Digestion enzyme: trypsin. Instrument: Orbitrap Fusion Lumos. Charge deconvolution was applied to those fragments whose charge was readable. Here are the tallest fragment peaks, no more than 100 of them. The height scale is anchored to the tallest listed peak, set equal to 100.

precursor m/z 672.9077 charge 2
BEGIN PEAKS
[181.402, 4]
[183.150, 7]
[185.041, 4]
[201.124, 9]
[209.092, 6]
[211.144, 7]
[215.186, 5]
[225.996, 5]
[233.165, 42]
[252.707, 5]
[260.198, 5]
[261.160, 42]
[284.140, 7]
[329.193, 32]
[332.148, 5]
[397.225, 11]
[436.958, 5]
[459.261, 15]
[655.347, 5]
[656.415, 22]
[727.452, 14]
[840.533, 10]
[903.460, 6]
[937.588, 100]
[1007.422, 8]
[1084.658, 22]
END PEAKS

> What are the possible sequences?
IFFPLAPWILK
Conf.: almost certain, 99%

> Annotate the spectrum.
183.150	int(PL-CO)
211.144	int(PL)
233.165	a2
260.198	y2
261.160	b2
284.140	int(PW)
397.225	int(PWI)
656.415	y5
727.452	y6
840.533	y7
937.588	y8
1084.658	y9

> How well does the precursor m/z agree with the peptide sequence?
Calculated m/z: 672.9076; error: +0.2 ppm.

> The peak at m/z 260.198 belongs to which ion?
Peak at m/z 260.198, assigned y2: the last 2 residues (LK), charge 1+.